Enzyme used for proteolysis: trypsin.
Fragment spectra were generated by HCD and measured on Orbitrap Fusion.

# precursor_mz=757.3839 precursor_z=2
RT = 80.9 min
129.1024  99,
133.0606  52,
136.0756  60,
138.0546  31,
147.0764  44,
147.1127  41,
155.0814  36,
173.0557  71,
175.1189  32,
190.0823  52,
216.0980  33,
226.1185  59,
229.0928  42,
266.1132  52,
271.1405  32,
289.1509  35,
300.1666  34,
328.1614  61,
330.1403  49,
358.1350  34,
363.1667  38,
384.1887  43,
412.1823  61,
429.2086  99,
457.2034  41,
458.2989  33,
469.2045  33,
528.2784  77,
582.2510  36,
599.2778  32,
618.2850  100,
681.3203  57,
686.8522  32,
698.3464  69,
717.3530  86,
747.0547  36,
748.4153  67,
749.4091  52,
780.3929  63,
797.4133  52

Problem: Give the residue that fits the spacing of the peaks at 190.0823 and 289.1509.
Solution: Observed 99.0686, residue mass 99.0684, matched to valine (V).

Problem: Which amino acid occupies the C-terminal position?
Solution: Asparagine (N)

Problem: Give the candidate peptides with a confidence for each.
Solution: VNNEQLVVTGGNVGN [confident]

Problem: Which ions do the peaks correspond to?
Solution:
y7+ 618.2850
a4+ 429.2086
y8+ 717.3530
y2-NH3+ 173.0557
b6+ 698.3464
b7-NH3+ 780.3929
b3+ 328.1614
b6-NH3+ 681.3203
y2+ 190.0823
y1+ 133.0606
b7+ 797.4133
internal-TGGN 330.1403
internal-GGN 229.0928
b4+ 457.2034
y3+ 289.1509
internal-NNE 358.1350
a3+ 300.1666
internal-TGG 216.0980
y3-H2O+ 271.1405

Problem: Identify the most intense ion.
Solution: You are looking at y7+ at m/z 618.2850, which corresponds to the last 7 residues (TGGNVGN), charge 1+.

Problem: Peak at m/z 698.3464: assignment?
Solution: Assignment for m/z 698.3464: b6+, i.e. the first 6 residues (VNNEQL), charge 1+.

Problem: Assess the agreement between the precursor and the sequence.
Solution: Error 0.0 ppm vs. calculated m/z 757.3839.